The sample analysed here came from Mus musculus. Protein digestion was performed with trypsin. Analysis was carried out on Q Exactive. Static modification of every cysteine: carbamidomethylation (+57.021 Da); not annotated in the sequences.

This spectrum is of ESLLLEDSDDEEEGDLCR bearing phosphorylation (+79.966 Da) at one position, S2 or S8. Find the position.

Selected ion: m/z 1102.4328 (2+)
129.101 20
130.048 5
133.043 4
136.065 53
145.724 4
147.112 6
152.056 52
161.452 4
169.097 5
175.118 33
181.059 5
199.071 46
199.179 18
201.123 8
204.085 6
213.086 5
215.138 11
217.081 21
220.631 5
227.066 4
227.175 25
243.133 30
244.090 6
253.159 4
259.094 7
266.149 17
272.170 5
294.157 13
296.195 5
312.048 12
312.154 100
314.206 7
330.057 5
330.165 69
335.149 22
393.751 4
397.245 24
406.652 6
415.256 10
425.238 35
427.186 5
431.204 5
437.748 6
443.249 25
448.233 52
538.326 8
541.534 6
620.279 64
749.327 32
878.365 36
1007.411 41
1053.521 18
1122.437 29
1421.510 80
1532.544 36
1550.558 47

The peptide is ESLLLEDS[Phospho]DDEEEGDLCR, with the modification on S8. A modification at S8 accounts for b2 at 217.081, b3 at 330.165 and b4 at 443.249, whereas one at S2 does not.

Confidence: almost certain
Peak assignments:
  175.12 y1 +R
  335.15 y2 +C
  448.23 y3 +L
  620.28 y5 +GD
  749.33 y6 +E
  878.37 y7 +E
  1007.41 y8 +E
  1122.44 y9 +D
  217.08 b2 +ES
  330.17 b3 +L
  443.25 b4 +L
  431.20 y3-NH3
  1421.51 y12-H3PO4
  1550.56 y13-H3PO4
  199.07 b2-H2O
  312.15 b3-H2O
  425.24 b4-H2O
  538.33 b5-H2O
  415.26 a4
  199.18 internal-LL-CO
  201.12 internal-SL
  215.14 internal-LE-CO
  227.18 internal-LL
  243.13 internal-LE
  259.09 internal-EE
  296.20 internal-SLL-H2O
  314.21 internal-SLL
  133.04 imm(C(cam))